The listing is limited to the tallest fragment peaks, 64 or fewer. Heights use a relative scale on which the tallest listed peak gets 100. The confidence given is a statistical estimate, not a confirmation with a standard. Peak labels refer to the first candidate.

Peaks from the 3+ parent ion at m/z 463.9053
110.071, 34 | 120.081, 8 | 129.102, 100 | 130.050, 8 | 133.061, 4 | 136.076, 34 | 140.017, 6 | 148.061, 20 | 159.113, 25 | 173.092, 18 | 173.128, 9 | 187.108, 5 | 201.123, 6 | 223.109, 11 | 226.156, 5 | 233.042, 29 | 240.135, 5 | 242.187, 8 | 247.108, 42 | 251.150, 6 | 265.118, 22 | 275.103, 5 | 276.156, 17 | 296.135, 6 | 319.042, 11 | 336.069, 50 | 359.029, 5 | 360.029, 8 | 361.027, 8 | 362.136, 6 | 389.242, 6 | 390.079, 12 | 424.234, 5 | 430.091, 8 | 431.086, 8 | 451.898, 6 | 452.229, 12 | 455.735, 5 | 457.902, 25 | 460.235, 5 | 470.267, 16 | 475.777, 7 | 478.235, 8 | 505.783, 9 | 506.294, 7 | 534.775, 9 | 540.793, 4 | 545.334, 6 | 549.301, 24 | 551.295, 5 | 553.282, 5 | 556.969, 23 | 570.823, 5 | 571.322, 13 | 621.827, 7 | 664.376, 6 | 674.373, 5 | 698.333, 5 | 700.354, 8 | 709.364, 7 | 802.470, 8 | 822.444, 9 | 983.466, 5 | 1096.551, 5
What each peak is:
m/z 148.061: y1
m/z 276.156: y2
m/z 389.242: y3
m/z 545.334: y5
m/z 674.373: y6
m/z 802.470: y7
m/z 470.267: y8++
m/z 505.783: y9++
m/z 549.301: y10++
m/z 621.827: b11++
m/z 130.050: y1-H2O
m/z 540.793: y10-NH3++
m/z 275.103: b2-H2O
m/z 362.136: b3-H2O
m/z 698.333: b6-H2O
m/z 983.466: b9-H2O
m/z 1096.551: b10-H2O
m/z 265.118: a2
m/z 457.902: parent-H2O+++
m/z 296.135: SAH internal
m/z 424.234: SAHK internal
m/z 452.229: HKEG internal
m/z 110.071: immonium H
m/z 136.076: immonium Y
Candidate: EYSAHKEGVLKE
Match confidence: 0.99
PTMs: none | Elemental formula: C61H96N16O21 | Monoisotopic mass: 1388.6936 Da | Precursor mass error: +0.3 ppm | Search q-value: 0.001 | Source protein: Adipose-secreted signaling protein (ADISSP, Q9GZN8) | Location: 107-118 | Species: Homo sapiens | Neutral mass: 1388.694 Da

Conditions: Species listed for the study: Escherichia coli and Homo sapiens. Recorded for this sample: strain: A549; material: cells. Was there a digestion step? No, the peptides were measured without protease treatment. Spectra from Orbitrap Exploris 480, fragmentation method HCD.